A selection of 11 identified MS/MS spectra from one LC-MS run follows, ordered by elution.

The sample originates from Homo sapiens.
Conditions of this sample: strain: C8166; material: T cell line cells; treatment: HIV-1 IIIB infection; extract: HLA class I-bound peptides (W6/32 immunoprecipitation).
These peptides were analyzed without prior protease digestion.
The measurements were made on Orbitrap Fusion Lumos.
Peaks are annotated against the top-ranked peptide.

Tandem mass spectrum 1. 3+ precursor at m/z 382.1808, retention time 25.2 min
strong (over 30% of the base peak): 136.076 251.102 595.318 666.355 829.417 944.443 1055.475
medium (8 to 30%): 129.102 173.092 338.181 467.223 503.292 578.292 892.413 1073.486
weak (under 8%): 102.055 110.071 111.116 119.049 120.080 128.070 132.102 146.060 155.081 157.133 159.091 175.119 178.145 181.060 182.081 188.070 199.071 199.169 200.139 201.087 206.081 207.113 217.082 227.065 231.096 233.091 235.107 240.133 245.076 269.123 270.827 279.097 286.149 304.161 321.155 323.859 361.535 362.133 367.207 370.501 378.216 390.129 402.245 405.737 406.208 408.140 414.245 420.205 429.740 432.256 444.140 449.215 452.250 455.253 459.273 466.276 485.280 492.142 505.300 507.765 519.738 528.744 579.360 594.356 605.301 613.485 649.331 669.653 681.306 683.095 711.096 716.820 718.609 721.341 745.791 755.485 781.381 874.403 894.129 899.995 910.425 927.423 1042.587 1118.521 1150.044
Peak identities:
imm(E) 102.055
imm(Y) 136.076
a2 173.092
y1 182.081
internal-AK 200.139
b2 201.087
internal-YA-CO 207.113
internal-ED-CO 217.082
internal-ED-H2O 227.065
internal-YA 235.107
internal-ED 245.076
internal-DY-CO 251.102
internal-DY 279.097
internal-ER 286.149
y2-NH3 321.155
y2 338.181
internal-EDY-H2O 390.129
y6-H2O++ 406.208
internal-EDY 408.140
internal-KER 414.245
y3-H2O 449.215
y3 467.223
internal-AKER 485.280
y4-NH3 578.292
y4 595.318
y5-NH3 649.331
y5 666.355
y6 829.417
y7-NH3 927.423
y7 944.443
y8-H2O 1055.475
y8 1073.486
Candidates, best first:
  AEDYAKERY, high
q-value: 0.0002
From protein: Aspartate--tRNA ligase, cytoplasmic (DARS1, P14868)
Observed mass: 1143.521 Da

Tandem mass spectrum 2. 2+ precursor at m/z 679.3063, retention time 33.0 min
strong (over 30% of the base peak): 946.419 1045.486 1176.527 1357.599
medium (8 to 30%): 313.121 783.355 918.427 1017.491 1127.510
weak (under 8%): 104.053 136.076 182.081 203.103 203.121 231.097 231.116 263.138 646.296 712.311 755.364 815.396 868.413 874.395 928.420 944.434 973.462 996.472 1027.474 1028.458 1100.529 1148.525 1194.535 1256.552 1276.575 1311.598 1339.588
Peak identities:
imm(M) 104.053
imm(Y) 136.076
y1 182.081
a2 203.103
internal-VM-CO 203.121
b2 231.097
internal-VM 231.116
internal-YV 263.138
y2 313.121
b5 646.296
y5 712.311
a6 755.364
b6 783.355
y6 868.413
a7 918.427
b7 946.419
y7 996.472
a8 1017.491
b8-H2O 1027.474
b8-NH3 1028.458
b8 1045.486
y8 1127.510
a9 1148.525
b9 1176.527
y9 1256.552
precursor 1357.599
Candidates, best first:
  TEMQRHYVMY, high
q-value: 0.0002
Observed mass: 1356.598 Da

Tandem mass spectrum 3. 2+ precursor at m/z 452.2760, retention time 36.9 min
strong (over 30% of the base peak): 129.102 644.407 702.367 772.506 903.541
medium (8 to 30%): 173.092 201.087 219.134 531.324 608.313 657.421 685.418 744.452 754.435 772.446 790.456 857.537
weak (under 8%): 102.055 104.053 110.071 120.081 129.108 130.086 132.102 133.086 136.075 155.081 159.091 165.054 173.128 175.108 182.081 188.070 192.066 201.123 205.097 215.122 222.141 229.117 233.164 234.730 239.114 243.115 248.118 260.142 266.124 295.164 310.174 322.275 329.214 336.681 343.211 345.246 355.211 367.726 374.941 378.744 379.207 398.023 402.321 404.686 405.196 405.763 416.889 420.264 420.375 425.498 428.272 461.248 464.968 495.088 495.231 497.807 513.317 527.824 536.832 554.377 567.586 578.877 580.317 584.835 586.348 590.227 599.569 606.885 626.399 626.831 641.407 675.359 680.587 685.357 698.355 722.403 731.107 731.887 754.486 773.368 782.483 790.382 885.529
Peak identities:
imm(M) 104.053
y1 132.102
y2-H2O 201.123
y2 219.134
b2-NH3 243.115
b2 260.142
b6++ 343.211
b3-H2O 355.211
y5-H2O 513.317
y5 531.324
b5 586.348
y6-H2O 626.399
y6 644.407
a6 657.421
b6 685.418
a7 744.452
b7-H2O 754.435
y7-H2O 754.486
b7 772.446
y7 772.506
precursor 903.541
Candidates, best first:
  MKLRGVSL, high
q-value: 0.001
From protein: Collagen alpha-5(IV) chain (COL4A5, P29400)
Observed mass: 902.537 Da

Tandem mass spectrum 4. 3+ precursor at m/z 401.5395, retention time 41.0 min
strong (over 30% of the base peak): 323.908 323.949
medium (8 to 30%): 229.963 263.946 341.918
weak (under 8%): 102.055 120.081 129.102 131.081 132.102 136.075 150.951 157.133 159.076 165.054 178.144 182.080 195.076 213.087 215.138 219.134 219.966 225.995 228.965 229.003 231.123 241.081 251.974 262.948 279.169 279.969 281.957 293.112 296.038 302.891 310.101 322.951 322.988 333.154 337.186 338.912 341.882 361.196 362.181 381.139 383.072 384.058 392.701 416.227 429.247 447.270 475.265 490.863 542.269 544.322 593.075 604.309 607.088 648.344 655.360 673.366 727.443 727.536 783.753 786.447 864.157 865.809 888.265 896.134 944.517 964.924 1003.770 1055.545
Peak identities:
a1 102.055
imm(F) 120.081
y1 132.102
b2-H2O 241.081
y2 279.169
y5++ 337.186
y3 416.227
y7++ 429.247
y4 544.322
y5-H2O 655.360
y5 673.366
y6 786.447
y8 944.517
y9-H2O 1055.545
Candidates, best first:
  EESAIEKHFL, fairly high
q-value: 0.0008
From protein: RNA-binding protein 34 (RBM34, P42696)
Observed mass: 1201.597 Da

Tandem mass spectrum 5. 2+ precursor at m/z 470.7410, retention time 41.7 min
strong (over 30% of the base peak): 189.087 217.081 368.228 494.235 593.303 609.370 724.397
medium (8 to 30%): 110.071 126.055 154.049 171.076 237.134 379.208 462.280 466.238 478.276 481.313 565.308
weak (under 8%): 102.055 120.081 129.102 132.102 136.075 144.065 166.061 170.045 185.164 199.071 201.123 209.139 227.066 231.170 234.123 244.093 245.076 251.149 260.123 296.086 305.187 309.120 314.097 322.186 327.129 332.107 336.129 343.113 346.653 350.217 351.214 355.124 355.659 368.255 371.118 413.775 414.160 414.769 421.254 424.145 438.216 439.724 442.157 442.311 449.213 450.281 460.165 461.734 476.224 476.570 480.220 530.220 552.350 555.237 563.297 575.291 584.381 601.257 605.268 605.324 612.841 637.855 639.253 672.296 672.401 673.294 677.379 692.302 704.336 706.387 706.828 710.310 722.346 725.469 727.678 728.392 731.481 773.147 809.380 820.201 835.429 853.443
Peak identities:
imm(E) 102.055
imm(H) 110.071
y1 132.102
a2 189.087
b2-H2O 199.071
internal-HV-CO 209.139
b2 217.081
internal-ED-H2O 227.066
y2 231.170
internal-HV 237.134
internal-DGA 244.093
internal-ED 245.076
internal-IH 251.149
y6++ 305.187
b3-H2O 314.097
internal-AIH 322.186
b3 332.107
b7-H2O++ 346.653
y3-H2O 350.217
b7++ 355.659
y3 368.228
b4-H2O 371.118
internal-GAIH 379.208
internal-AIHV 421.254
b5-H2O 442.157
b5 460.165
precursor-H2O++ 461.734
y4 481.313
y5 552.350
b6-H2O 555.237
y6 609.370
b7-H2O 692.302
y7-H2O 706.387
b7 710.310
y7 724.397
b8 809.380
y8-H2O 835.429
y8 853.443
Candidates, best first:
  SEDGAIHVI, high
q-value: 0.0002
From protein: SEC14-like protein 1 (SEC14L1, Q92503)
Observed mass: 939.467 Da

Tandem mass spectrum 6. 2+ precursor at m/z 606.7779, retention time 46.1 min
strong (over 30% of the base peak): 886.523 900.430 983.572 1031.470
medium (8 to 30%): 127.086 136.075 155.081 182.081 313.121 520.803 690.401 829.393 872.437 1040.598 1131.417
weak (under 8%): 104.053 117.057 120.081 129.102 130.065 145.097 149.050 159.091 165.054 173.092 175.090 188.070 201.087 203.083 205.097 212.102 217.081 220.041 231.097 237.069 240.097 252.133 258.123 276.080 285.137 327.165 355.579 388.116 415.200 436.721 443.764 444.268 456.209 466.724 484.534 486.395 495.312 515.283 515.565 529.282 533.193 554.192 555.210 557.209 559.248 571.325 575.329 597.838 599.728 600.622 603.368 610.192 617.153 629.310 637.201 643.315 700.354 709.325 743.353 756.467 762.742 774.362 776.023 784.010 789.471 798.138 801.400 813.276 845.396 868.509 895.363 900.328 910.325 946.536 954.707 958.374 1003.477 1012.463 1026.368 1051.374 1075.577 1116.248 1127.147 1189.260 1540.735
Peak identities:
imm(M) 104.053
imm(Y) 136.075
imm(W) 159.091
a2 173.092
y1 182.081
b2 201.087
y2 313.121
b7++ 415.200
b6 643.315
a7 801.400
b7 829.393
a8 872.437
b8 900.430
a9 1003.477
y8 1012.463
b9 1031.470
Candidates, best first:
  AEQRSAWAMY, high
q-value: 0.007
From protein: Large subunit GTPase 1 homolog (LSG1, Q9H089)
Observed mass: 1211.541 Da

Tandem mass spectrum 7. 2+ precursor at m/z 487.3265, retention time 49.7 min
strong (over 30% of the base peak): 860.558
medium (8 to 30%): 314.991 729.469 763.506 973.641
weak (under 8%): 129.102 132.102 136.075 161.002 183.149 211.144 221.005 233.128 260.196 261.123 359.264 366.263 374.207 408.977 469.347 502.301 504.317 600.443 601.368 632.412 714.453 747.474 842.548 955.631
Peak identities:
y1 132.102
imm(Y) 136.075
a2 183.149
b2 211.144
internal-PY-CO 233.128
y2 260.196
internal-PY 261.123
y3 359.264
b3 374.207
y4-H2O 469.347
internal-PYLK 502.301
internal-YLKV 504.317
y5 600.443
internal-PYLKV 601.368
b6 714.453
internal-PYLKVK 729.469
y6 763.506
b7 842.548
y7 860.558
precursor 973.641
Candidates, best first:
  LPYLKVKL, fairly high
  LPYLKVLK, very low
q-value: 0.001
From protein: Peroxisome assembly protein 12 (PEX12, O00623)
Observed mass: 972.638 Da

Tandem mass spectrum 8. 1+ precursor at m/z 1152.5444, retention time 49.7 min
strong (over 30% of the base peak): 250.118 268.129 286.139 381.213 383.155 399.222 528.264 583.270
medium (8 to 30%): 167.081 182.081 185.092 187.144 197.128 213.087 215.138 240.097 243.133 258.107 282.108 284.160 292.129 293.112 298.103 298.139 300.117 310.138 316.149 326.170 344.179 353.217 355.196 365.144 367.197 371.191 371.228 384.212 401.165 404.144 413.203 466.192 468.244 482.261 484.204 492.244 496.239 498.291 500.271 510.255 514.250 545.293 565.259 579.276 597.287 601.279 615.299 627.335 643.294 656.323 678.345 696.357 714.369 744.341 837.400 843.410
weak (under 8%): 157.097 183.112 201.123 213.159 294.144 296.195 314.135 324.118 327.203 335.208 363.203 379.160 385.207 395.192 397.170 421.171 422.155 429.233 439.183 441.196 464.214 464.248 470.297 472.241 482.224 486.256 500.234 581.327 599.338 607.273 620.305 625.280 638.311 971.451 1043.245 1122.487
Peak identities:
y1 182.081
b2 201.123
y2-H2O 292.129
y2 310.138
b3 316.149
a4 385.207
b4 413.203
y3-H2O 421.171
y3 439.183
a5 472.241
b5-H2O 482.224
b5 500.234
b6-H2O 583.270
b6 601.279
b7-H2O 696.357
b7 714.369
y7 837.400
b8 843.410
b9 971.451
Candidates, best first:
  VTDPSTLEQY, fairly high
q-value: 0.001
From protein: Cation-independent mannose-6-phosphate receptor (IGF2R, P11717)
Observed mass: 1151.537 Da

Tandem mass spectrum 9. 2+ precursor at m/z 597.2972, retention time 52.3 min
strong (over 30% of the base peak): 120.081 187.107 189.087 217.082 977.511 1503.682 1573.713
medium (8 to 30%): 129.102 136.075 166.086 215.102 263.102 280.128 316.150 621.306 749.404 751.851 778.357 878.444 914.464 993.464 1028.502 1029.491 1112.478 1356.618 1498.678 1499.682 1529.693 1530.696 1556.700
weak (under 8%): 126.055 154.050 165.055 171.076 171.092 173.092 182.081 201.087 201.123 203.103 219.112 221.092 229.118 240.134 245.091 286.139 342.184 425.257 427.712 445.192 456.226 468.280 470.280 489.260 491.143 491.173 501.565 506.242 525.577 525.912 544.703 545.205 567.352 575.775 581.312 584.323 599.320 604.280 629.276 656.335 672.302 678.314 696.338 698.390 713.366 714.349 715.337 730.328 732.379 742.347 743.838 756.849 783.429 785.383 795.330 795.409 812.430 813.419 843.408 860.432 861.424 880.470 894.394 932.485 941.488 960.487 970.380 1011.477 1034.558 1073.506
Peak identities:
imm(F) 120.081
y1 166.086
a2 189.087
b2 217.082
y2-NH3 263.102
y2 280.128
b3 316.150
internal-PLM 342.184
b4 445.192
internal-PLMN 456.226
internal-EKPL 468.280
internal-KPLM 470.280
y8++ 489.260
b9-NH3++ 506.242
y5-NH3 604.280
y5 621.306
y6-NH3 732.379
y6 749.404
b7 783.429
y7-H2O 860.432
y7-NH3 861.424
y7 878.444
b8 914.464
y8-NH3 960.487
y8 977.511
b9-NH3 1011.477
b9 1028.502
Candidates, best first:
  SEVEKPLMNF, high
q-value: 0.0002
From protein: Growth arrest-specific protein 7 (GAS7, O60861)
Observed mass: 1192.580 Da

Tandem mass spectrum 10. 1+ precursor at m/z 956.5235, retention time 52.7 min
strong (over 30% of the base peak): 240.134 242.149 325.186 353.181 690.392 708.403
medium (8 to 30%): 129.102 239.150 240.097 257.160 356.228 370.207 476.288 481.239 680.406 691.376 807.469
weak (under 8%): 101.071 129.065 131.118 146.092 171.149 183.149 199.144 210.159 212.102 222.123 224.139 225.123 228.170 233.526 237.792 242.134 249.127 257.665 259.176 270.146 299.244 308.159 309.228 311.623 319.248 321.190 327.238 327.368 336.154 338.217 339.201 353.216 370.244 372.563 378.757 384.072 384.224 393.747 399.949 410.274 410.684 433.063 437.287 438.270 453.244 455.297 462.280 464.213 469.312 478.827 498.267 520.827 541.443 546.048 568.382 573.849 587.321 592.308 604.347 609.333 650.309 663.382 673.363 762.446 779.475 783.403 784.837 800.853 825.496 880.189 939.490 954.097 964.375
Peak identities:
imm(Q) 101.071
internal-VV-CO 171.149
internal-VV 199.144
a2 212.102
internal-KV 228.170
b2 240.097
internal-QI 242.149
y2 249.127
internal-QK 257.160
a3 325.186
internal-KVV 327.238
b3 353.181
internal-QKV 356.228
internal-QIQ 370.207
internal-IQK 370.244
a4 453.244
internal-QKVV 455.297
b4-NH3 464.213
internal-IQKV 469.312
y4 476.288
b4 481.239
y5-NH3 587.321
b5-NH3 592.308
y5 604.347
b5 609.333
a6 680.406
b6-H2O 690.392
b6-NH3 691.376
b6 708.403
a7 779.475
b7 807.469
precursor-NH3 939.490
Candidates, best first:
  (-17.03)-QQIQKVVM, high
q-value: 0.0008
From protein: Eukaryotic initiation factor 4A-I (EIF4A1, P60842)
Observed mass: 955.516 Da

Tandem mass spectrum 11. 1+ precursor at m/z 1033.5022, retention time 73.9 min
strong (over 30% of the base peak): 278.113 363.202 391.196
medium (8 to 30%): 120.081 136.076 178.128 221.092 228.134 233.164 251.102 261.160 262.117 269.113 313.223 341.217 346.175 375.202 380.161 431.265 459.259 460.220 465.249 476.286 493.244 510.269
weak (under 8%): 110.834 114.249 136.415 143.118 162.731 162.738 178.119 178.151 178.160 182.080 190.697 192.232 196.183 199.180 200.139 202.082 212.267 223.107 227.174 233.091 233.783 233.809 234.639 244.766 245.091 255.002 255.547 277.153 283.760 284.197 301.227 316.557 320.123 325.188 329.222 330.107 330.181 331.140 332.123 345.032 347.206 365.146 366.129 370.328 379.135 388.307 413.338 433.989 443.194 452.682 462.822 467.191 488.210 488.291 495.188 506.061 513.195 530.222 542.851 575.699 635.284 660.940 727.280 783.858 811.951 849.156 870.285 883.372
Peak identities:
imm(F) 120.081
imm(Y) 136.076
y1 182.080
b2 221.092
internal-GGL 228.134
y2-H2O 251.102
y2 269.113
b3 278.113
internal-GLI 284.197
internal-GGLI 341.217
a4 363.202
y3-H2O 365.146
internal-IFN 375.202
b4 391.196
internal-GLIF 431.265
y4-NH3 513.195
y4 530.222
Candidates, best first:
  YGGLIFNSY, high
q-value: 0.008
From protein: Cytochrome c oxidase subunit 2 (MT-CO2, P00403)
Observed mass: 1032.495 Da